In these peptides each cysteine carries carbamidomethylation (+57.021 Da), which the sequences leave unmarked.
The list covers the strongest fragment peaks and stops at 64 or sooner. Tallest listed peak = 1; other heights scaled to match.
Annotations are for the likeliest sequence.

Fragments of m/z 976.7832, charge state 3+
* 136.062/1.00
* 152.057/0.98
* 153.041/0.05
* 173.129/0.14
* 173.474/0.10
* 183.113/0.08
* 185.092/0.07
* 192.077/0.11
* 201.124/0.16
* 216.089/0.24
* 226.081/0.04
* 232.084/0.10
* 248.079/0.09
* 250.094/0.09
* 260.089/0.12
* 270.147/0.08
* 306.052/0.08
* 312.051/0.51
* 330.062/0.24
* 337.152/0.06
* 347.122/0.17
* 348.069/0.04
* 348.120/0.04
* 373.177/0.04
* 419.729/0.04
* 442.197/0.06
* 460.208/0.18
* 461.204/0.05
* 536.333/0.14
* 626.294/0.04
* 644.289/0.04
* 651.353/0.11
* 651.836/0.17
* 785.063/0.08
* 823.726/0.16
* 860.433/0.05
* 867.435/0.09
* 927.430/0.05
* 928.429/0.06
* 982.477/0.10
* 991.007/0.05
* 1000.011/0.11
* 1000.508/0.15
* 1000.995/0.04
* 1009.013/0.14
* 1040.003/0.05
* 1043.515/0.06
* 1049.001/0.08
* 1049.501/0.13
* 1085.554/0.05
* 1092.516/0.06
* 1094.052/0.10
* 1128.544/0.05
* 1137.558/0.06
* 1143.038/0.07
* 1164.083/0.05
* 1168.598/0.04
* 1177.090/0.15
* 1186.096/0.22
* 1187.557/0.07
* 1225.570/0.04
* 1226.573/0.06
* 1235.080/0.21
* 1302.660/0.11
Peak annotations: -
Likeliest peptide: no reliable match

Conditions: The sample derives from Homo sapiens. MS/MS acquired on Orbitrap Fusion.